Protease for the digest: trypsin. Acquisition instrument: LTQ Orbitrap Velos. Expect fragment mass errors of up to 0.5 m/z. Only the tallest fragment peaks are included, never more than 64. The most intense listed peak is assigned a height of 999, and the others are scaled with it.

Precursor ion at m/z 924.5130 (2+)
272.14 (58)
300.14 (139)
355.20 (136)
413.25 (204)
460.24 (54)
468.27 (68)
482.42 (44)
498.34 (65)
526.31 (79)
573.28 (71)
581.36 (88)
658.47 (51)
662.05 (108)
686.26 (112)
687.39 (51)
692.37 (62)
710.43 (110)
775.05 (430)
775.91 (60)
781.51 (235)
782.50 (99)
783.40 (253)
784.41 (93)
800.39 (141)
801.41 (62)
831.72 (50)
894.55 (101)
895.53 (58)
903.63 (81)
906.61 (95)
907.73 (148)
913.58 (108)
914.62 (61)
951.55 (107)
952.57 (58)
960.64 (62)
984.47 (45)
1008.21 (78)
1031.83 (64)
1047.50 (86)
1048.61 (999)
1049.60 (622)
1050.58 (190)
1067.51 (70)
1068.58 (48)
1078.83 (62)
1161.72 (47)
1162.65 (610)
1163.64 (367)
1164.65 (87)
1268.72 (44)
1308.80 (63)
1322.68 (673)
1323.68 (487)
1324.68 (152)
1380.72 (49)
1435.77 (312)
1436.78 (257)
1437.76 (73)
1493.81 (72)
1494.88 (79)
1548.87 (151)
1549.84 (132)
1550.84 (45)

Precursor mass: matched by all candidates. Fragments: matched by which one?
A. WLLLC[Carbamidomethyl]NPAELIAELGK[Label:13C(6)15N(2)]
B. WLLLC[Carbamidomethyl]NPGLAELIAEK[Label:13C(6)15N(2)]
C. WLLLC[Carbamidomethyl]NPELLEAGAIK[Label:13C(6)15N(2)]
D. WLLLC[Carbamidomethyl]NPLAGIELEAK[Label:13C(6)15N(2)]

Choice B (WLLLC[Carbamidomethyl]NPGLAELIAEK[Label:13C(6)15N(2)]).

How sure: firm
Assigned peaks:
ion	m/z
a2	272.14
b2	300.14
y3	355.20
b3	413.25
y4	468.27
a4	498.34
b4	526.31
y5	581.36
a5	658.47
y12++	662.05
b5	686.26
b5 M+1	687.39
y6-H2O	692.37
y6	710.43
y14++	775.05
y7	781.51
y7 M+1	782.50
b6-NH3	783.40
b6-NH3 M+1	784.41
b6	800.39
b6 M+1	801.41
y8	894.55
y8 M+1	895.53
y9	951.55
y9 M+1	952.57
y10	1048.61
y10 M+1	1049.60
b9	1067.51
b9 M+1	1068.58
y11	1162.65
y11 M+1	1163.64
y12	1322.68
y12 M+1	1323.68
b12	1380.72
y13	1435.77
y13 M+1	1436.78
b13	1493.81
b13 M+1	1494.88
y14	1548.87
y14 M+1	1549.84